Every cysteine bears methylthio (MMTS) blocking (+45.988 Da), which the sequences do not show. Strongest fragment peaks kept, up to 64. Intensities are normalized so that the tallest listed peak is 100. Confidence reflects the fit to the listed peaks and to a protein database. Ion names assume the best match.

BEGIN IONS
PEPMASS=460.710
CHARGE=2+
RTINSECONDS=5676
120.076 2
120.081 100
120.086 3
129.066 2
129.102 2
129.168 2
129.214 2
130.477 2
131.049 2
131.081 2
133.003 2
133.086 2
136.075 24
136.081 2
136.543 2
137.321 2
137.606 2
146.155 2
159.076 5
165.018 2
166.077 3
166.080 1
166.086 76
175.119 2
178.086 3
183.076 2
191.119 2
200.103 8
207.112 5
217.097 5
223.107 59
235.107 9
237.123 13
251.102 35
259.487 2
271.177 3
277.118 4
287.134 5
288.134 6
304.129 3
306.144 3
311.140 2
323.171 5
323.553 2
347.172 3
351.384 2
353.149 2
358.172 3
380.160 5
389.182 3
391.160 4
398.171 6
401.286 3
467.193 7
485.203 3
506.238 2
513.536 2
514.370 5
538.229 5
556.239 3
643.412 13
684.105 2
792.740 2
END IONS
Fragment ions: immonium F = 120.081, y1 = 166.086, a2 = 223.107, b2 = 251.102, immonium Y = 136.075, y2 = 237.123, FS internal = 235.107, AQ internal = 200.103, b4-H2O = 467.193, b3 = 398.171, FSA-H2O internal = 288.134, SA internal = 159.076, b5-H2O = 538.229, SAQ internal = 287.134, b3-H2O = 380.160, FS-H2O internal = 217.097, FS-CO internal = 207.112, b5 = 556.239, b4 = 485.203, SAQA internal = 358.172, FSA internal = 306.144, y3-H2O = 347.172, YF internal = 311.140, SA-CO internal = 131.081
Suggested sequence: SYFSAQAF, firm
Modifications: none
Chemical formula: C44H57N9O13
Backbone bonds with an ion: 6 of 7
Measured neutral mass: 919.405 Da
Order not shown by the fragments: S1-Y2

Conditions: The sample derives from Marchantia polymorpha. The sample was digested using trypsin. Acquisition: HCD on Orbitrap Exploris 480.